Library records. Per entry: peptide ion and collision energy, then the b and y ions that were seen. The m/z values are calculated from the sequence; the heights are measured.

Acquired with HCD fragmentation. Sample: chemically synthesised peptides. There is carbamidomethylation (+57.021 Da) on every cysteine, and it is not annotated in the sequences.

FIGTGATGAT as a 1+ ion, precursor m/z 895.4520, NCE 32
120.066 ... 15 (y1)
191.103 ... 29 (y2)
248.124 ... 15 (y3)
261.160 ... 100 (b2)
318.181 ... 49 (b3)
349.172 ... 88 (y4)
419.229 ... 39 (b4)
420.209 ... 17 (y5)
476.250 ... 24 (b5)
477.230 ... 34 (y6)
547.287 ... 66 (b6)
578.278 ... 20 (y7)
635.299 ... 71 (y8)
648.335 ... 27 (b7)
705.357 ... 27 (b8)
748.384 ... 29 (y9)
776.394 ... 17 (b9)

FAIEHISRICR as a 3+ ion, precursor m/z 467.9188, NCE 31
175.119 ... 8 (y1)
219.113 ... 15 (b2)
346.187 ... 4 (y5(2+))
402.729 ... 7 (y6(2+))
471.259 ... 40 (y7(2+))
535.780 ... 54 (y8(2+))
592.322 ... 100 (y9(2+))
627.840 ... 76 (y10(2+))

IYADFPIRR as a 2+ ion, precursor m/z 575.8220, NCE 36
175.119 ... 29 (y1)
271.182 ... 13 (y4(2+))
277.155 ... 19 (b2)
344.716 ... 100 (y5(2+))
348.192 ... 3 (b3)
402.230 ... 3 (y6(2+))
437.748 ... 7 (y7(2+))
444.304 ... 2 (y3)
463.219 ... 4 (b4)
519.280 ... 25 (y8(2+))
541.357 ... 13 (y4)
688.425 ... 15 (y5)
803.452 ... 4 (y6)
874.489 ... 10 (y7)
976.525 ... 4 (b8)
1037.553 ... 4 (y8)

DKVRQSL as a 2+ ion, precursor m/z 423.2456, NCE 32
132.102 ... 8 (y1)
219.134 ... 6 (y2)
244.129 ... 8 (b2)
250.153 ... 2 (b4(2+))
314.182 ... 7 (b5(2+))
343.198 ... 5 (b3)
347.193 ... 1 (y3)
357.698 ... 6 (b6(2+))
365.732 ... 19 (y6(2+))
499.299 ... 6 (b4)
503.294 ... 37 (y4)
602.362 ... 100 (y5)
627.357 ... 6 (b5)
714.389 ... 5 (b6)
730.457 ... 2 (y6)

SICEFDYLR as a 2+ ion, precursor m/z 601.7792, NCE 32
175.119 ... 10 (y1)
201.123 ... 16 (b2)
288.203 ... 4 (y2)
361.154 ... 5 (b3)
451.266 ... 24 (y3)
501.721 ... 11 (y7(2+))
566.293 ... 18 (y4)
713.362 ... 49 (y5)
842.404 ... 36 (y6)
1002.435 ... 100 (y7)